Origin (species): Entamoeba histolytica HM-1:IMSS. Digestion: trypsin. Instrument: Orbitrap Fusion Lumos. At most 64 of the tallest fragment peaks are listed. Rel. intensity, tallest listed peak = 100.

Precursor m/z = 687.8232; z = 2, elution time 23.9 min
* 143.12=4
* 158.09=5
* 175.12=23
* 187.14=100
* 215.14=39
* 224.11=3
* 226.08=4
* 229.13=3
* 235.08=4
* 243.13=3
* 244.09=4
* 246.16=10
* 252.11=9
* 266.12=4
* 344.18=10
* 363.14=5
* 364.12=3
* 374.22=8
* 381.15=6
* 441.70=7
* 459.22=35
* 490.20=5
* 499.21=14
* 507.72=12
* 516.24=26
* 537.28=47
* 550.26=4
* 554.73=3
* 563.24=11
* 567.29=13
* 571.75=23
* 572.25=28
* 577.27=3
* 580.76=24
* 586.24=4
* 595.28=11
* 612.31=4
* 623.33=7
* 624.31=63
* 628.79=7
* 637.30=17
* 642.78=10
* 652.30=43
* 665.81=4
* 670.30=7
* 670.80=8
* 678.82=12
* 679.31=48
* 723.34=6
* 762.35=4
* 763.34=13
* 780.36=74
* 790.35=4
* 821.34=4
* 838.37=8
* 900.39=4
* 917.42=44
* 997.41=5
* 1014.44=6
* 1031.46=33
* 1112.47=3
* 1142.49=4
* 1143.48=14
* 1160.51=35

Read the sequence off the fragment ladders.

At charge 2+, a precursor m/z of 687.8232 gives a neutral mass of 1373.632 Da.

The y-ion series, read from the C-terminus, with a start of 19.018 (water plus a proton):
y1 175.12: +156.10 = R
y2 246.16: +71.04 = A
y3 374.22: +128.06 = Q
y4 537.28: +163.06 = Y
y5 652.30: +115.02 = D
y6 780.36: +128.06 = Q
y7 917.42: +137.06 = H
y8 1031.46: +114.04 = N
y9 1160.51: +129.05 = E
End of the y ladder to MH+: 214.13 = a gap, perhaps L/I + T

b series, read from the N-terminus, starting from a proton (1.007):
b2 215.14: +214.13 = a gap, perhaps L/I + T
b3 344.18: +129.04 = E
b5 595.28: +251.10 = a gap, perhaps H + N
b6 723.34: +128.06 = Q
b7 838.37: +115.03 = D

Sequence with mass gaps: <214.13>ENHQDYQAR.

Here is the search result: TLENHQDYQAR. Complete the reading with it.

- TL: calculated 214.132, observed 214.13
Calculated mass 1373.632 Da; observed 1373.632 Da.

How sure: 99%
Peak labels:
y1-NH3	158.09
y1	175.12
a2	187.14
b2	215.14
int(NH-CO)	224.11
int(EN-H2O)	226.08
y2-NH3	229.13
int(LE)	243.13
int(EN)	244.09
y2	246.16
int(NH)	252.11
int(HQ)	266.12
b3	344.18
int(ENH-H2O)	363.14
y3	374.22
int(ENH)	381.15
y7^2	459.22
y8-NH3^2	507.72
y8^2	516.24
y4	537.28
a5	567.29
y9-H2O^2	571.75
y9-NH3^2	572.25
b5-H2O	577.27
y9^2	580.76
b5	595.28
y10-NH3^2	628.79
y10^2	637.30
y5	652.30
p-H2O^2	678.82
p-NH3^2	679.31
b6	723.34
y6-H2O	762.35
y6-NH3	763.34
y6	780.36
b7-NH3	821.34
b7	838.37
y7-NH3	900.39
y7	917.42
y8-NH3	1014.44
y8	1031.46
b9-NH3	1112.47
y9-H2O	1142.49
y9-NH3	1143.48
y9	1160.51